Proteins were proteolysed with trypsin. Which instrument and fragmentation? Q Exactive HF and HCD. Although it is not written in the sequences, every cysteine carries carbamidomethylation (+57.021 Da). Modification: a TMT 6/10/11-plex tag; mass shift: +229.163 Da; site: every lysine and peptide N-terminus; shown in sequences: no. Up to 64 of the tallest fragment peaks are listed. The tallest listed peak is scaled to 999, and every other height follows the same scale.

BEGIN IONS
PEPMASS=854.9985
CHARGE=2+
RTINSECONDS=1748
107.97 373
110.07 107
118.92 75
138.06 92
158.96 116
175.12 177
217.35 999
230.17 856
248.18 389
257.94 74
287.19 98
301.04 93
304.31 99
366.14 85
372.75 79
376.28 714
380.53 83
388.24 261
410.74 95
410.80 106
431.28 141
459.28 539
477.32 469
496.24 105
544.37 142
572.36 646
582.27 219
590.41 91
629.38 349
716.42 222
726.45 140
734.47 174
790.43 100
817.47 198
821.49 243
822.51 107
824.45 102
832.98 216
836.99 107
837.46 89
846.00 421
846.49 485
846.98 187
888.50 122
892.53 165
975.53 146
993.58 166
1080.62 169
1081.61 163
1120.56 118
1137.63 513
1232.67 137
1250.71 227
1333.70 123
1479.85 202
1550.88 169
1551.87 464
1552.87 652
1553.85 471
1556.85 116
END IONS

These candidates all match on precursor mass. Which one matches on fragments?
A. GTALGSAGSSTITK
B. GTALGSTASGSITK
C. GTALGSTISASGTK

Choice B, GTALGSTASGSITK. In terms of matched b and y ions, the counts are 15 for A, 20 for B and 16 for C.

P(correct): 99%
Peak labels: whole tag at 230.17; b(1) at 287.19; y(1) at 376.28; b(2) at 388.24; a(3) at 431.28; b(3) at 459.28; y(2) at 477.32; a(4) at 544.37; b(4) at 572.36; y(3) at 590.41; b(5) at 629.38; b(6) at 716.42; y(5) at 734.47; b(7) at 817.47; y(6) at 821.49; parent-H2O²⁺ at 846.00; parent-NH3²⁺ at 846.49; b(8) at 888.50; y(7) at 892.53; b(9) at 975.53; y(8) at 993.58; y(9) at 1080.62; y(10) at 1137.63; b(12) at 1232.67; y(11) at 1250.71